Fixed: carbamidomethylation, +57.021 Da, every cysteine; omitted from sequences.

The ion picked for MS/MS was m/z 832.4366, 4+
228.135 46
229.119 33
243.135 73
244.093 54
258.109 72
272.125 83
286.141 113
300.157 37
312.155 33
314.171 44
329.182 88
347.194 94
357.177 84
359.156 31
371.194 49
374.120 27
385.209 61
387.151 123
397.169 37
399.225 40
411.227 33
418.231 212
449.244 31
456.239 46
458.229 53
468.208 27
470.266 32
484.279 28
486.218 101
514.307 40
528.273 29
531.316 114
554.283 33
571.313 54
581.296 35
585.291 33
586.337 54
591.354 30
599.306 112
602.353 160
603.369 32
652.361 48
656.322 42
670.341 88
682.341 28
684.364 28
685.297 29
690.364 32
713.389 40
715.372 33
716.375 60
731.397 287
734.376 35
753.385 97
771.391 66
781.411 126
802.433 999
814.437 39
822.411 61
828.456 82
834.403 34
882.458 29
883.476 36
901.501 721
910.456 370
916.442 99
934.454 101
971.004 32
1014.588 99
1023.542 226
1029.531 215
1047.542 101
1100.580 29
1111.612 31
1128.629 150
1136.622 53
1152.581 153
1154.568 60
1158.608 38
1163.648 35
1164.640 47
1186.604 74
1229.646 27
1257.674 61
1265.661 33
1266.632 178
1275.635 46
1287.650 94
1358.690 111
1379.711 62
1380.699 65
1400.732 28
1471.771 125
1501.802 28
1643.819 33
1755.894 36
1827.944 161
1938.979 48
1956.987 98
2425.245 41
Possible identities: {"AEGEVLATYLPKPLTDEELENLVAEAIAEAK": "99%"}
Precursor error: -0.2 ppm
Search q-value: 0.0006
Source protein: Yqey-like protein (SRIMR7_17855, A0ABY3Z136)
Protein's organism: Streptomyces rimosus
Stretches of unproven order: A1-G3, P11-E17, E29-K31
Assignments:
  802.433 y8
  901.501 y9
  731.397 y7
  1029.531 b10-H2O
  418.231 y4
  1827.944 b17
  602.353 y6
  1128.629 y11
  387.151 b4
  531.316 y5
  286.141 int(GEV)
  599.306 b6
  934.454 b9
  486.218 b5
  1047.542 b10
  1014.588 y10
  916.442 b9-H2O
  1956.987 b18
  753.385 b8-H2O
  347.194 y3
  670.341 b7
  329.182 y3-H2O
  357.177 int(LEN)
  272.125 int(AEA)
  243.135 int(EL)
  258.109 b3
  771.391 b8
  1257.674 y12
  385.209 int(AEAI)
  571.313 a6
  244.093 int(EN)
  458.229 a5
  371.194 int(VAEA)
  1938.979 b18-H2O
  228.135 int(NL)
  314.171 int(EAI)
  713.389 y7-H2O
  399.225 int(GEVL)
  300.157 int(VAE)
  581.296 b6-H2O
  229.119 int(EV)
  470.266 int(LENL)
  449.244 int(LATY)
  359.156 a4
  1111.612 y11-NH3
  374.120 int(DEE)
  468.208 b5-H2O

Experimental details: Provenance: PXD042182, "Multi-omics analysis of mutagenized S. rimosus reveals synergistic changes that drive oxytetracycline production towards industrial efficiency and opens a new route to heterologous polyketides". Source species: Streptomyces rimosus subsp. rimosus. Sample conditions: material: cells. The proteins underwent trypsin digestion. Instrument | Q Exactive HF. Fragments with a clear isotope pattern were recalculated as singly charged ions.